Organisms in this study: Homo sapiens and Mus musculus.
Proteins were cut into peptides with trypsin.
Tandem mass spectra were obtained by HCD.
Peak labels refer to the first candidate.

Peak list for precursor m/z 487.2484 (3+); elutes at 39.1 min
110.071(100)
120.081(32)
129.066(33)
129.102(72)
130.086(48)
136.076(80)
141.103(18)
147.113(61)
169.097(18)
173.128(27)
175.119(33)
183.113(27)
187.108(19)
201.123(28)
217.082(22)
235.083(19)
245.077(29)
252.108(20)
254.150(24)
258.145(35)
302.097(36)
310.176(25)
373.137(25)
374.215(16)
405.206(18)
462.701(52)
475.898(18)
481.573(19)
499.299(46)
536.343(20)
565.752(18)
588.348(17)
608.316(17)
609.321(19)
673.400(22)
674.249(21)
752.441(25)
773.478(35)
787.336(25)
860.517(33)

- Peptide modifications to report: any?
  None to report.

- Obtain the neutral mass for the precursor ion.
  That works out to 1458.723 Da: (m/z − 1.00728) × 3.

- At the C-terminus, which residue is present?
  Lysine, symbol K.

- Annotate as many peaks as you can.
  - 147.11: y1 +K
- 310.18: y2 +Y
- 536.34: y4 +LL
- 673.40: y5 +H
- 252.11: b2 +NH
- 674.25: b6
- 787.34: b7 +L
- 462.70: b8^2 +H
- 129.10: y1-18
- 130.09: y1-17
- 235.08: b2-17
- 481.57: parent-17^3
- 110.07: imm H
- 136.08: imm Y

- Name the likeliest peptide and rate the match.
  NHDSGYLHLLYK - secure, 99%

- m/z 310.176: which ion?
  m/z 310.176, ion y2, the last 2 residues (YK), charge 1+.

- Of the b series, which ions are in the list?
  b2, b6, b7 and b8.